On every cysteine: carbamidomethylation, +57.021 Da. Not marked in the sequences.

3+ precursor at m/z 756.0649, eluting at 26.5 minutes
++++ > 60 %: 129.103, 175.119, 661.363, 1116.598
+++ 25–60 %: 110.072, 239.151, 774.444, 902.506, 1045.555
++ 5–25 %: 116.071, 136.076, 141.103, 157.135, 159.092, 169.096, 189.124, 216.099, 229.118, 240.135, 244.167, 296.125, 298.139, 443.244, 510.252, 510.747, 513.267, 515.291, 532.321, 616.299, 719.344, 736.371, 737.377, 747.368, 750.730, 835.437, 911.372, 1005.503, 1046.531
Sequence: QKHSQAVEELAE[+14.0157]QLEQTKR (confidence 40%)
Observed mass: 2265.173 Da
Annotation: 175.119 [y1+]; 532.321 [y4+]; 661.363 [y5+]; 774.444 [y6+]; 902.506 [y7+]; 1045.555 [y8+]; 1116.598 [y9+]; 1005.503 [y17++]; 1046.531 [b18++]; 515.291 [y4-NH3+]; 443.244 [y7-NH3++]; 239.151 [b2-H2O+]; 240.135 [b2-NH3+]; 510.252 [b9-H2O++]; 510.747 [b9-NH3++]; 216.099 [int SQ]; 229.118 [int VE]; 110.072 [imm(H)]

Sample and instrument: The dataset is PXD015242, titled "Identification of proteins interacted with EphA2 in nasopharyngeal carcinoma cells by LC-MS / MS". Sample: Homo sapiens. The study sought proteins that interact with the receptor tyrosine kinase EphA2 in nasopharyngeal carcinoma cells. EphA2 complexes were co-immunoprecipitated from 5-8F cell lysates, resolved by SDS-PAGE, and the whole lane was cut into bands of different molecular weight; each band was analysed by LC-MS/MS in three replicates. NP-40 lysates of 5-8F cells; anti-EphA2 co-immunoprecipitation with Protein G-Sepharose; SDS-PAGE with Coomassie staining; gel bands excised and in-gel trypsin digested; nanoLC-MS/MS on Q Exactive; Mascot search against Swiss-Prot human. Recorded for this sample: strain: 5-8F nasopharyngeal carcinoma cell line; material: cell lysate; health: nasopharyngeal carcinoma; extract: anti-EphA2 co-immunoprecipitate, SDS-PAGE in-gel tryptic digest. The proteins were cleaved with trypsin. Spectra from Q Exactive, fragmentation method HCD.